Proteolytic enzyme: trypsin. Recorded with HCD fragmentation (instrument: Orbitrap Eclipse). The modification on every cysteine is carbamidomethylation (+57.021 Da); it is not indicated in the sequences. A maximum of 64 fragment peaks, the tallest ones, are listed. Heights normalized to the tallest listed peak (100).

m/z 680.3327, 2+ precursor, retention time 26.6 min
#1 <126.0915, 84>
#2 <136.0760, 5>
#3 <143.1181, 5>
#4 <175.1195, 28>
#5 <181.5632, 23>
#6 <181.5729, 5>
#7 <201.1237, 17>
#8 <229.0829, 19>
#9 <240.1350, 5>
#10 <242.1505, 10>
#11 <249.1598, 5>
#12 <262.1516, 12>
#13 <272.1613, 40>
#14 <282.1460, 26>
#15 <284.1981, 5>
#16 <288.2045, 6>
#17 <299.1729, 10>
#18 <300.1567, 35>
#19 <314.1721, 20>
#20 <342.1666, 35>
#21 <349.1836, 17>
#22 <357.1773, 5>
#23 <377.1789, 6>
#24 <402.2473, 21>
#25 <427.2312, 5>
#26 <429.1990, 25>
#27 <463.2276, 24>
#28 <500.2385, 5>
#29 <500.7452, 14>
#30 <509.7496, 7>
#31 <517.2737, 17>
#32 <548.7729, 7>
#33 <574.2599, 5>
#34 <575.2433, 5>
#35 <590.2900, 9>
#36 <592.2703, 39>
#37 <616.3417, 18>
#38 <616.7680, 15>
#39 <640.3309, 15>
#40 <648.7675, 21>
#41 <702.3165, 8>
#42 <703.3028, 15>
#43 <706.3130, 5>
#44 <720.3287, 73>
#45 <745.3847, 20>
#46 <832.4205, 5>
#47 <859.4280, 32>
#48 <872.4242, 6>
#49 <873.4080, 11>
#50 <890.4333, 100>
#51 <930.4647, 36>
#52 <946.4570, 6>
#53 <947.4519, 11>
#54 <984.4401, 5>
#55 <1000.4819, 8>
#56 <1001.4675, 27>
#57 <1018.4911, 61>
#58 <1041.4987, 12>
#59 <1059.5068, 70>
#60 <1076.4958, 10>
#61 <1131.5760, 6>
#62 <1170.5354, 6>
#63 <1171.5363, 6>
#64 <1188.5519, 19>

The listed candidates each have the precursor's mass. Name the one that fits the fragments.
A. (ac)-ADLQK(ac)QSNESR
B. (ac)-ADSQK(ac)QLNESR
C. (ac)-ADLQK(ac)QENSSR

Choice C ((ac)-ADLQK(ac)QENSSR). b and y ion matches: 11 for A, 4 for B and 13 for C.

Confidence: 99%
Matched peaks: 126.0915 = Imm-K(ac)-NH3, 143.1181 = Imm-K(ac), 175.1195 = y1, 229.0829 = b2, 242.1505 = int LQ, 262.1516 = y2, 299.1729 = int QK(ac), 314.1721 = a3, 342.1666 = b3, 349.1836 = y3, 357.1773 = int DLQ, 427.2312 = int QK(ac)Q, 463.2276 = y4, 500.7452 = y8-H2O^2, 509.7496 = y8^2, 574.2599 = y5-H2O, 575.2433 = y5-NH3, 592.2703 = y5, 640.3309 = b5, 702.3165 = y6-H2O, 703.3028 = y6-NH3, 720.3287 = y6, 872.4242 = y7-H2O, 873.4080 = y7-NH3, 890.4333 = y7, 1000.4819 = y8-H2O, 1001.4675 = y8-NH3, 1018.4911 = y8, 1131.5760 = y9